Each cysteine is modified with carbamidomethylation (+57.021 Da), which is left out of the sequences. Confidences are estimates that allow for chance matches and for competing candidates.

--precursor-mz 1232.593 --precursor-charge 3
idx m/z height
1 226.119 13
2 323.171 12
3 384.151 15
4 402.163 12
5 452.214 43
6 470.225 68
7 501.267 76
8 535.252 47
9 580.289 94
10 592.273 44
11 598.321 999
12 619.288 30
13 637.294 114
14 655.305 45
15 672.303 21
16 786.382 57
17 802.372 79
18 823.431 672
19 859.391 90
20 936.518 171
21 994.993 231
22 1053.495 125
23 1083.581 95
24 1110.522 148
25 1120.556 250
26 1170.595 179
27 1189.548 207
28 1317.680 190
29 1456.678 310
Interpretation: TGDAGPVGP[Oxidation]P[Oxidation]GPPGPP[Oxidation]GPPGPPSAGFDFSFLPQPPQEK [less likely]; else TGDAGPVGPP[Oxidation]GPP[Oxidation]GP[Oxidation]PGPPGPPSAGFDFSFLPQPPQEK [less likely]
The doubt is over which residue is modified.
Identified fragments (best match): 598.321 (y5); 823.431 (y7); 1456.678 (b17); 1120.556 (y21^2); 994.993 (y18^2); 1189.548 (b14); 1317.680 (y11); 936.518 (y8); 637.294 (b8-H2O); 1083.581 (y9); 501.267 (y4); 535.252 (internal-P[Oxidation]P[Oxidation]GPPG); 655.305 (b8); 452.214 (internal-PPQE); 384.151 (b5-H2O); 226.119 (internal-PQ); 402.163 (b5); 323.171 (internal-PQP)

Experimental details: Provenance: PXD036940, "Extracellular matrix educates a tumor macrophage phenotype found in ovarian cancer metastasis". Organism of origin: Homo sapiens. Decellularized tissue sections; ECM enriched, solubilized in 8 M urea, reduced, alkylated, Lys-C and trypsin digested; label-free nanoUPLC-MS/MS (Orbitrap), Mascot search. Sample conditions: clinical group: ovarian cancer metastasis; extract: ECM enrichment, urea solubilization, trypsin digest. Protease for the digest: trypsin. Instrument: Q Exactive.